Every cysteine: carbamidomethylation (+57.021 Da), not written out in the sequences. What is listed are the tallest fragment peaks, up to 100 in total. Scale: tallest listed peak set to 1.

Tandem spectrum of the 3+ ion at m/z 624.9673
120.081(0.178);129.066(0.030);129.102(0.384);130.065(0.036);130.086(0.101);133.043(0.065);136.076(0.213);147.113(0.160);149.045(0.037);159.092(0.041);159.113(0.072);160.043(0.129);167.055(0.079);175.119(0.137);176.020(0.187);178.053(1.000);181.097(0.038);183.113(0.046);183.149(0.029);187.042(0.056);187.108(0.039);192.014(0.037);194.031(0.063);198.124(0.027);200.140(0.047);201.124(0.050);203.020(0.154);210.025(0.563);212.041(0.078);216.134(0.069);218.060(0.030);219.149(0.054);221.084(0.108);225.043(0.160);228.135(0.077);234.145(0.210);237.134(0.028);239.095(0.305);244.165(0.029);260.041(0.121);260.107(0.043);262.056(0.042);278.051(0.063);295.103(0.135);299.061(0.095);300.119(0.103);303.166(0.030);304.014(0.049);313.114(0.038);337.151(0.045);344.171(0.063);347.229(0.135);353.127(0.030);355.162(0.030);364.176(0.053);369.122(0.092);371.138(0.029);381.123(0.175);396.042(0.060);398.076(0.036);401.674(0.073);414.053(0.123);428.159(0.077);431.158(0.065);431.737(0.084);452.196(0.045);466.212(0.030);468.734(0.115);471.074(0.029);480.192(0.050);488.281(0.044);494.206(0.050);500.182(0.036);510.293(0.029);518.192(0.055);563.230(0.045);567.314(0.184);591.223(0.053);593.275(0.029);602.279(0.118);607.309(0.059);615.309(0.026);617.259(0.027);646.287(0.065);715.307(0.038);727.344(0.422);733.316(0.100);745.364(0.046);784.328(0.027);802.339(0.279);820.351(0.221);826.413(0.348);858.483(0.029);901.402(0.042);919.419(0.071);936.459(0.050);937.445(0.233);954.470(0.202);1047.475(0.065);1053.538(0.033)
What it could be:
* ASKPSDM(ox)SVQVCGYISK - very likely, 95%
Calculated monoisotopic mass: 1871.8757 Da | Error: +2.3 ppm | Bonds covered: 10 of 16 | Species: Homo sapiens | Neutral mass: 1871.880 Da | Stretches of unproven order: A1-M7
Peak labels:
129.102 → y1-H2O
130.086 → y1-NH3
133.043 → immonium C(cam)
136.076 → immonium Y
147.113 → y1
216.134 → y2-H2O
234.145 → y2
300.119 → internal PSD
347.229 → y3
364.176 → y6^2
381.123 → internal CGY
401.674 → b8-H2O^2
468.734 → y8-H2O^2
480.192 → internal VCGY
494.206 → internal CGYI
510.293 → y4
567.314 → y5
715.307 → b7-H2O
727.344 → y6
733.316 → b7
802.339 → b8-H2O
820.351 → b8
826.413 → y7
901.402 → b9-H2O
919.419 → b9
936.459 → y8-H2O
937.445 → y8-NH3
954.470 → y8
1047.475 → b10
1053.538 → y9

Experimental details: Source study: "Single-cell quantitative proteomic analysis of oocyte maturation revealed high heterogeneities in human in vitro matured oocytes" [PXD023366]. Species: Homo sapiens. Sample details: material: oocyte (single cell); time: germinal vesicle stage; treatment: none (immature). The enzyme used for digestion was trypsin. Tandem mass spectra were obtained on Q Exactive HF by means of HCD fragmentation.